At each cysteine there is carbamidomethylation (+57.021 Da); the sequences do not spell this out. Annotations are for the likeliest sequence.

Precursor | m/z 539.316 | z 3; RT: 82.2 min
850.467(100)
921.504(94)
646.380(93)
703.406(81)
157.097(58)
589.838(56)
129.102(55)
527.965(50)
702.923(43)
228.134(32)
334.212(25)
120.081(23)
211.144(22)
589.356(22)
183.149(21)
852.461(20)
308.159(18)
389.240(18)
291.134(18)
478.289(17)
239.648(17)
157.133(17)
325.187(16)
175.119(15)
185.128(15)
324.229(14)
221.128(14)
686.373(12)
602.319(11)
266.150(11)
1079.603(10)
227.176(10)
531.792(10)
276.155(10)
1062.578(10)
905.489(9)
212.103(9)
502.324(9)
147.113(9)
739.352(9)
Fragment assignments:
- 175.119: y1
- 478.289: y3
- 239.648: y3++
- 1079.603: y8
- 589.838: y9++
- 646.380: y10++
- 702.923: y11++
- 212.103: b2
- 325.187: b3
- 739.352: y5-NH3
- 1062.578: y8-NH3
- 531.792: y8-NH3++
- 308.159: b3-NH3
- 324.229: int PLL
- 602.319: int PLLYD
- 120.081: F immonium
Proposed peptide: NPLLVPLLYDFRR [99%]
Chemical formula: C77H122N20O18 | Matched intensity: 34% | Protein's organism: Homo sapiens | Measured neutral mass: 1614.926 Da | Residues whose order the peaks leave open: N1-P2, P6-D10, F11-R12

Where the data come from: The specimen is from Homo sapiens. Recorded for this sample: strain: U2OS; treatment: untreated; time: 0 h; extract: His10-SUMO-2 conjugate purification (denaturing). The digestion used trypsin. Dissociation method: HCD.